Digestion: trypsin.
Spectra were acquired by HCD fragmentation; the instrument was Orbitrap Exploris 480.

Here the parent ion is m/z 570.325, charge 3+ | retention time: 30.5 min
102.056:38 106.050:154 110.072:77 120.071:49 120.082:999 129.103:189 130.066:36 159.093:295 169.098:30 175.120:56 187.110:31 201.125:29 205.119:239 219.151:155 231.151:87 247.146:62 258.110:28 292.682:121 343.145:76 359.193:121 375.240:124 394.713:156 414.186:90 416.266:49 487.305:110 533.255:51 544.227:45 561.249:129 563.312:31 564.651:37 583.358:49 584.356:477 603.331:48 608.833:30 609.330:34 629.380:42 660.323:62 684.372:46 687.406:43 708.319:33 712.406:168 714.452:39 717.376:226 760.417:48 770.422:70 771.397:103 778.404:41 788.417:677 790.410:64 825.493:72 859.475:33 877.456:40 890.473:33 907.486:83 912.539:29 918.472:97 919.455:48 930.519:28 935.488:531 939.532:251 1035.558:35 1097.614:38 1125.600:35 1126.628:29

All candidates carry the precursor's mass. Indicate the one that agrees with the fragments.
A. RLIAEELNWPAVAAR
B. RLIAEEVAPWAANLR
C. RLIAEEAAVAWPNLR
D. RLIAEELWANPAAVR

A. Matched b and y ion counts: 11 for A, 3 for B, 3 for C and 5 for D.

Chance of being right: 99%
Assigned peaks:
102.056 → immonium E
159.093 → immonium W
175.120 → y1+
219.151 → b4-NH3++
292.682 → y6++
416.266 → y4+
487.305 → y5+
563.312 → b9++
564.651 → precursor-NH3+++
583.358 → b5+
584.356 → y6+
603.331 → b10-NH3++
712.406 → b6+
825.493 → b7+
939.532 → b8+
1097.614 → a9+
1125.600 → b9+
1126.628 → y10+